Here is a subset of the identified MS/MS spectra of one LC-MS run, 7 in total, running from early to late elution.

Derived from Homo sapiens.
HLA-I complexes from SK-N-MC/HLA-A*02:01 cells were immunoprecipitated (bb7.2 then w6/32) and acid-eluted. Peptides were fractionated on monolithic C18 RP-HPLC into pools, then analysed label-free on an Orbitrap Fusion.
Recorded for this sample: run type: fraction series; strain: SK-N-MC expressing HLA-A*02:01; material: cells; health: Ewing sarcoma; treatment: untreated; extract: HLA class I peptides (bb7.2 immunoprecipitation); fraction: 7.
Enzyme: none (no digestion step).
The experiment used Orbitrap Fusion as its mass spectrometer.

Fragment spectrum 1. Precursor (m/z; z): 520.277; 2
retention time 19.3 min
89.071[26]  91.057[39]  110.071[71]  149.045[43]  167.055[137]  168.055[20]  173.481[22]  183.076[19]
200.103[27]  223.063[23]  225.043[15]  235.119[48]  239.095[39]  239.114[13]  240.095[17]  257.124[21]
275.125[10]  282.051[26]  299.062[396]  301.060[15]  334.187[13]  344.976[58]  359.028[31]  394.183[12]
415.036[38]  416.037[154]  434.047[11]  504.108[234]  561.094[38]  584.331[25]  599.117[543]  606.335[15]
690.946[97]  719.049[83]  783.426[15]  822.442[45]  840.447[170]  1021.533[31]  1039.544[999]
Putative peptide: AQPHVIHHT
Probability: 90%
Calculated monoisotopic mass: 1038.5359 Da
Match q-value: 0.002
Fragment matches:
89.071[26] [n/a]  91.057[39] [n/a]  110.071[71] [Imm-H]  149.045[43] [n/a]  167.055[137] [n/a]  168.055[20] [n/a]  173.481[22] [n/a]  183.076[19] [b2-NH3]
200.103[27] [b2]  223.063[23] [n/a]  225.043[15] [n/a]  235.119[48] [n/a]  239.095[39] [n/a]  239.114[13] [y2-H2O]  240.095[17] [n/a]  257.124[21] [y2]
275.125[10] [n/a]  282.051[26] [n/a]  299.062[396] [n/a]  301.060[15] [n/a]  334.187[13] [n/a]  344.976[58] [n/a]  359.028[31] [n/a]  394.183[12] [y3]
415.036[38] [n/a]  416.037[154] [n/a]  434.047[11] [n/a]  504.108[234] [n/a]  561.094[38] [n/a]  584.331[25] [n/a]  599.117[543] [n/a]  606.335[15] [y5]
690.946[97] [n/a]  719.049[83] [n/a]  783.426[15] [b7]  822.442[45] [y7-H2O]  840.447[170] [y7]  1021.533[31] [n/a]  1039.544[999] [parent]

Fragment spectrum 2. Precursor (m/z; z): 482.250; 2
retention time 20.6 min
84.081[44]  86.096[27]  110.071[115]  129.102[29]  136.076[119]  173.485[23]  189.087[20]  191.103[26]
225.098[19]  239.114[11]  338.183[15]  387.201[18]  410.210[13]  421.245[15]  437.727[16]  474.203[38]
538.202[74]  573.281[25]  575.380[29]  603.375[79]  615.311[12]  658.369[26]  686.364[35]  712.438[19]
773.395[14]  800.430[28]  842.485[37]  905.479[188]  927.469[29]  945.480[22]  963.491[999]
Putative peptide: YGKSHLSTA
Probability: 99%
Calculated monoisotopic mass: 962.4821 Da
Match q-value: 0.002
Fragment matches:
84.081[44] [Imm-K-NH3]  86.096[27] [Imm-L/I]  110.071[115] [Imm-H]  129.102[29] [n/a]  136.076[119] [Imm-Y]  173.485[23] [n/a]  189.087[20] [n/a]  191.103[26] [y2]
225.098[19] [n/a]  239.114[11] [n/a]  338.183[15] [internal SHL]  387.201[18] [b7^2+]  410.210[13] [n/a]  421.245[15] [n/a]  437.727[16] [b8^2+]  474.203[38] [n/a]
538.202[74] [n/a]  573.281[25] [b5]  575.380[29] [n/a]  603.375[79] [n/a]  615.311[12] [y6]  658.369[26] [a6]  686.364[35] [b6]  712.438[19] [n/a]
773.395[14] [b7]  800.430[28] [y8]  842.485[37] [n/a]  905.479[188] [n/a]  927.469[29] [n/a]  945.480[22] [n/a]  963.491[999] [parent]

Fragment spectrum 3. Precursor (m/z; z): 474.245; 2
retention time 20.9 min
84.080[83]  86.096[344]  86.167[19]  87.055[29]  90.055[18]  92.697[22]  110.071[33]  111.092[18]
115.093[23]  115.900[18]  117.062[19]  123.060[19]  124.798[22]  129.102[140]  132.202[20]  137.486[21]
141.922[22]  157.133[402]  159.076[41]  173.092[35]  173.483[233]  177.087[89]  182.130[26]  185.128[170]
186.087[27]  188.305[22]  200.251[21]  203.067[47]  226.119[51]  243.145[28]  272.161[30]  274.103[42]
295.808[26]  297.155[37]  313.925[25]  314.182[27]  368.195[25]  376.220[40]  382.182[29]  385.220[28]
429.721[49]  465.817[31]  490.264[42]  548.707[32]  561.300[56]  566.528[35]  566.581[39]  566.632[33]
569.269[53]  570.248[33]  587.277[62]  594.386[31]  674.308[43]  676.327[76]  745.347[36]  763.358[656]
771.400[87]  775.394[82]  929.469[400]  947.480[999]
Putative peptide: ALSDANKASA
Probability: 99%
Calculated monoisotopic mass: 946.4720 Da
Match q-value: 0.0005
Fragment matches:
84.080[83] [Imm-K-NH3]  86.096[344] [Imm-L/I]  86.167[19] [n/a]  87.055[29] [Imm-N]  90.055[18] [y1]  92.697[22] [n/a]  110.071[33] [n/a]  111.092[18] [n/a]
115.093[23] [n/a]  115.900[18] [n/a]  117.062[19] [n/a]  123.060[19] [n/a]  124.798[22] [n/a]  129.102[140] [n/a]  132.202[20] [n/a]  137.486[21] [n/a]
141.922[22] [n/a]  157.133[402] [a2]  159.076[41] [y2-H2O]  173.092[35] [n/a]  173.483[233] [n/a]  177.087[89] [y2]  182.130[26] [n/a]  185.128[170] [b2]
186.087[27] [internal AN]  188.305[22] [n/a]  200.251[21] [n/a]  203.067[47] [internal SD]  226.119[51] [n/a]  243.145[28] [internal NK]  272.161[30] [b3]  274.103[42] [internal SDA]
295.808[26] [n/a]  297.155[37] [n/a]  313.925[25] [n/a]  314.182[27] [internal ANK]  368.195[25] [n/a]  376.220[40] [y4]  382.182[29] [y8^2+]  385.220[28] [internal ANKA]
429.721[49] [b9^2+]  465.817[31] [n/a]  490.264[42] [y5]  548.707[32] [n/a]  561.300[56] [y6]  566.528[35] [n/a]  566.581[39] [n/a]  566.632[33] [n/a]
569.269[53] [n/a]  570.248[33] [n/a]  587.277[62] [n/a]  594.386[31] [n/a]  674.308[43] [n/a]  676.327[76] [y7]  745.347[36] [y8-H2O]  763.358[656] [y8]
771.400[87] [b8]  775.394[82] [n/a]  929.469[400] [n/a]  947.480[999] [parent]

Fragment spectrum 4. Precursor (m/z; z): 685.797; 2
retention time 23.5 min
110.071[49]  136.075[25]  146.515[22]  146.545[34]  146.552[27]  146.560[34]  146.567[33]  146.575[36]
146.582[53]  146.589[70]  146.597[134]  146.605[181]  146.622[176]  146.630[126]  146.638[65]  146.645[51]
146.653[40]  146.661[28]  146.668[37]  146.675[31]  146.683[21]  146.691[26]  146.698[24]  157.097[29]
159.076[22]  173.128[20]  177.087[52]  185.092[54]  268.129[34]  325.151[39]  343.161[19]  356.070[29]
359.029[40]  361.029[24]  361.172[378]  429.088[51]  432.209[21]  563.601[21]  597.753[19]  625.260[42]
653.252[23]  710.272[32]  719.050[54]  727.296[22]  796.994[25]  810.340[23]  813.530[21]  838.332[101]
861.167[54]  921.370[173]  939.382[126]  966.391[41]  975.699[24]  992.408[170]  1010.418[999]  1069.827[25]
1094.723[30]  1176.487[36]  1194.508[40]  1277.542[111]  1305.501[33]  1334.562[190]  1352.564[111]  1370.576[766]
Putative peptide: [Gln->pyro-Glu]-QSESTHGQTAPSTG
Probability: 90%
Calculated monoisotopic mass: 1369.5746 Da
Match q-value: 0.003
Fragment matches:
110.071[49] [Imm-H]  136.075[25] [n/a]  146.515[22] [n/a]  146.545[34] [n/a]  146.552[27] [n/a]  146.560[34] [n/a]  146.567[33] [n/a]  146.575[36] [n/a]
146.582[53] [n/a]  146.589[70] [n/a]  146.597[134] [n/a]  146.605[181] [n/a]  146.622[176] [n/a]  146.630[126] [n/a]  146.638[65] [n/a]  146.645[51] [n/a]
146.653[40] [n/a]  146.661[28] [n/a]  146.668[37] [n/a]  146.675[31] [n/a]  146.683[21] [n/a]  146.691[26] [n/a]  146.698[24] [n/a]  157.097[29] [internal PS-CO]
159.076[22] [y2-H2O]  173.128[20] [n/a]  177.087[52] [y2]  185.092[54] [internal PS]  268.129[34] [n/a]  325.151[39] [n/a]  343.161[19] [y4-H2O]  356.070[29] [n/a]
359.029[40] [n/a]  361.029[24] [n/a]  361.172[378] [y4]  429.088[51] [n/a]  432.209[21] [y5]  563.601[21] [n/a]  597.753[19] [b12^2+]  625.260[42] [a6]
653.252[23] [b6]  710.272[32] [b7]  719.050[54] [n/a]  727.296[22] [n/a]  796.994[25] [n/a]  810.340[23] [a8]  813.530[21] [n/a]  838.332[101] [b8]
861.167[54] [n/a]  921.370[173] [b9-H2O]  939.382[126] [b9]  966.391[41] [n/a]  975.699[24] [n/a]  992.408[170] [b10-H2O]  1010.418[999] [b10]  1069.827[25] [n/a]
1094.723[30] [n/a]  1176.487[36] [b12-H2O]  1194.508[40] [b12]  1277.542[111] [b13-H2O]  1305.501[33] [n/a]  1334.562[190] [n/a]  1352.564[111] [n/a]  1370.576[766] [parent]

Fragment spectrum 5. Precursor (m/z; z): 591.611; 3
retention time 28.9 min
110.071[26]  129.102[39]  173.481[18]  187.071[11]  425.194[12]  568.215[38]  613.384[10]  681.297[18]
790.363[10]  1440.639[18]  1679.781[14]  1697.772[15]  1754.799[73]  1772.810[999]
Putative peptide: [Gln->pyro-Glu]-QFGHDIHHTAGQAGKEG
Probability: 90%
Calculated monoisotopic mass: 1771.8026 Da
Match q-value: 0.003
Fragment matches:
110.071[26] [Imm-H]  129.102[39] [n/a]  173.481[18] [n/a]  187.071[11] [y2-H2O]  425.194[12] [n/a]  568.215[38] [b5]  613.384[10] [n/a]  681.297[18] [b6]
790.363[10] [n/a]  1440.639[18] [b14]  1679.781[14] [b16-H2O]  1697.772[15] [b16]  1754.799[73] [n/a]  1772.810[999] [parent]

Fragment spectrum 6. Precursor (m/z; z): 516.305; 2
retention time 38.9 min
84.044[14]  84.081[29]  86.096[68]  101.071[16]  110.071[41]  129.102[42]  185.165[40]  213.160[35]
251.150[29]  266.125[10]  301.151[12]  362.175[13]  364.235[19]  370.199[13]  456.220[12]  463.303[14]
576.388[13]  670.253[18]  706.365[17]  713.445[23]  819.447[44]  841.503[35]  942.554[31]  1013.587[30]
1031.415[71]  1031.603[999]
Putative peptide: VLLHLHQTA
Probability: 99%
Calculated monoisotopic mass: 1030.5924 Da
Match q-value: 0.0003
Fragment matches:
84.044[14] [Imm-Q-NH3]  84.081[29] [n/a]  86.096[68] [Imm-L/I]  101.071[16] [Imm-Q]  110.071[41] [Imm-H]  129.102[42] [n/a]  185.165[40] [a2]  213.160[35] [b2]
251.150[29] [n/a]  266.125[10] [n/a]  301.151[12] [y3-H2O]  362.175[13] [n/a]  364.235[19] [internal LLH]  370.199[13] [n/a]  456.220[12] [y4]  463.303[14] [b4]
576.388[13] [b5]  670.253[18] [n/a]  706.365[17] [y6]  713.445[23] [b6]  819.447[44] [y7]  841.503[35] [b7]  942.554[31] [b8]  1013.587[30] [n/a]
1031.415[71] [n/a]  1031.603[999] [parent]

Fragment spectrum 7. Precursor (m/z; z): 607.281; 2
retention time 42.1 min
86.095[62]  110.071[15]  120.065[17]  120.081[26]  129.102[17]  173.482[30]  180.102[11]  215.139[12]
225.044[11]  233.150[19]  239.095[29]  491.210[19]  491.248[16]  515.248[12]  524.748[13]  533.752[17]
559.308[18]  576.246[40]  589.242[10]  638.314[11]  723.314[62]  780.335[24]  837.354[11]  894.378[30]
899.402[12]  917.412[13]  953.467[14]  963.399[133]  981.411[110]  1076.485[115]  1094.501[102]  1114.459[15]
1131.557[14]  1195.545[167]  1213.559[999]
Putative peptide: KM[Oxidation]NDAFGGGSLT
Probability: 99%
Calculated monoisotopic mass: 1212.5445 Da
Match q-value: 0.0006
Fragment matches:
86.095[62] [Imm-L/I]  110.071[15] [n/a]  120.065[17] [y1]  120.081[26] [Imm-F]  129.102[17] [n/a]  173.482[30] [n/a]  180.102[11] [n/a]  215.139[12] [y2-H2O]
225.044[11] [n/a]  233.150[19] [y2]  239.095[29] [n/a]  491.210[19] [b10^2+]  491.248[16] [y6]  515.248[12] [n/a]  524.748[13] [n/a]  533.752[17] [n/a]
559.308[18] [n/a]  576.246[40] [b5]  589.242[10] [n/a]  638.314[11] [y7]  723.314[62] [b6]  780.335[24] [b7]  837.354[11] [b8]  894.378[30] [b9]
899.402[12] [n/a]  917.412[13] [b10-CH4SO]  953.467[14] [n/a]  963.399[133] [b10-H2O]  981.411[110] [b10]  1076.485[115] [b11-H2O]  1094.501[102] [b11]  1114.459[15] [n/a]
1131.557[14] [n/a]  1195.545[167] [n/a]  1213.559[999] [parent]